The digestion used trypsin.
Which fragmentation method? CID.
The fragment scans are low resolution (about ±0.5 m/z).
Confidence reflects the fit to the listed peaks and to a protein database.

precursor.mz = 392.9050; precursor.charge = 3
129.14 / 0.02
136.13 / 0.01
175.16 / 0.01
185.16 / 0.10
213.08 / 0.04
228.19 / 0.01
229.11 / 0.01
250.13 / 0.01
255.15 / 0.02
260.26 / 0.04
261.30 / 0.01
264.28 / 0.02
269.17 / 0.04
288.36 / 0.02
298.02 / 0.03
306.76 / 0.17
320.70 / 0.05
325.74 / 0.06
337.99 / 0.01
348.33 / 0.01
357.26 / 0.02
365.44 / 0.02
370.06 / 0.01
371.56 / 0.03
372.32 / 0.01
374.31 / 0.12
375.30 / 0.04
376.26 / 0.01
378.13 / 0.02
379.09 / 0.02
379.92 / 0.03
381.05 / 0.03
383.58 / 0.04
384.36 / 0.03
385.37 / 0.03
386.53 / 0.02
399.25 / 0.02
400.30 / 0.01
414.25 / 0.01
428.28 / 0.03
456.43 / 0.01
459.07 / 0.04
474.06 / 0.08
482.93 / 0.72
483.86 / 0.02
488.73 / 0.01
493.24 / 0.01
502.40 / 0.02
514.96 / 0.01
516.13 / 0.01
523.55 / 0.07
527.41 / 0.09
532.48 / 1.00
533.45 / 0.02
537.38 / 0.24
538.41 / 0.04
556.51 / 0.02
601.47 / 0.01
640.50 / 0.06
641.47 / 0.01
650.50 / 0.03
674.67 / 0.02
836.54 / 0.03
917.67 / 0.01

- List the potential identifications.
  * LVKGELYNIK (secure, 99%)

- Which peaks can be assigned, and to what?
  185.16 a2
213.08 b2
260.26 y2
269.17 y4^2
320.70 b6^2
325.74 y5^2
374.31 y3
375.30 y3 13C
482.93 y8^2
523.55 y9-H2O^2
527.41 b5
532.48 y9^2
537.38 y4
538.41 y4 13C
640.50 b6
641.47 b6 13C
650.50 y5
836.54 y7

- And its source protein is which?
  Ribitol-5-phosphate cytidylyltransferase 1 (tarI1, Q99WW8), residues 208 to 217.

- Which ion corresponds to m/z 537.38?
  m/z 537.38 corresponds to y4, i.e. the last 4 residues (YNIK), charge 1+.

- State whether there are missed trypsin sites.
  Yes, 1; the enzyme did not cut after K3.

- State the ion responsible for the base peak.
  That's y9^2 at m/z 532.48, in other words the last 9 residues (VKGELYNIK), charge 2+.